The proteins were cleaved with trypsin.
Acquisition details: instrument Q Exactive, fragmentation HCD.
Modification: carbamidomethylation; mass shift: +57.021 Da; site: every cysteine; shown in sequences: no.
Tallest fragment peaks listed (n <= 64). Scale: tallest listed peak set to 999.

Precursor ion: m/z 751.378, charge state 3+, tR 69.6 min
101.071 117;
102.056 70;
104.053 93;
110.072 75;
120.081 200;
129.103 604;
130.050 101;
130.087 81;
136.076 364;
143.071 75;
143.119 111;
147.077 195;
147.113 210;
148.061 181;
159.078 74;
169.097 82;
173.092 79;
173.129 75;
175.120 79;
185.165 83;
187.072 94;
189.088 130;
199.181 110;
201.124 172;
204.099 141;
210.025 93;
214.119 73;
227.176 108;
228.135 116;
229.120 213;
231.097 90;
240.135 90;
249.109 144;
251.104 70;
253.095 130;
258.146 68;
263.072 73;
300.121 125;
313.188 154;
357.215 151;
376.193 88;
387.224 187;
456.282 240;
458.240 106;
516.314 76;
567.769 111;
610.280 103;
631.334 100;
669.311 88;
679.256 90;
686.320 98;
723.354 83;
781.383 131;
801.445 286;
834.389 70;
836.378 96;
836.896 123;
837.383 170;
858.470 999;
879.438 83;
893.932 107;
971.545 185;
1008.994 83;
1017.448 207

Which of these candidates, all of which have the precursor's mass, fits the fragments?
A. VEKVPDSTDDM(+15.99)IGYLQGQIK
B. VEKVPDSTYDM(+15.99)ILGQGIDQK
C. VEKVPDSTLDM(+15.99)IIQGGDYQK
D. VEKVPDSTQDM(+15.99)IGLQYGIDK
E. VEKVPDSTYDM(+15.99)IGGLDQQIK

Answer: E, VEKVPDSTYDM(+15.99)IGGLDQQIK.

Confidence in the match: 99%
Explained peaks: 101.07 Q immonium; 102.06 E immonium; 104.05 M immonium; 129.10 y1-H2O+; 130.09 y1-NH3+; 136.08 Y immonium; 147.11 y1+; 201.12 a2+; 228.14 internal-IGG; 229.12 b2+; 300.12 internal-PDS; 357.22 b3+; 456.28 b4+; 516.31 y4+; 567.77 b10++; 631.33 y5+; 679.26 internal-PDSTYD; 801.45 y7+; 858.47 y8+; 971.55 y9+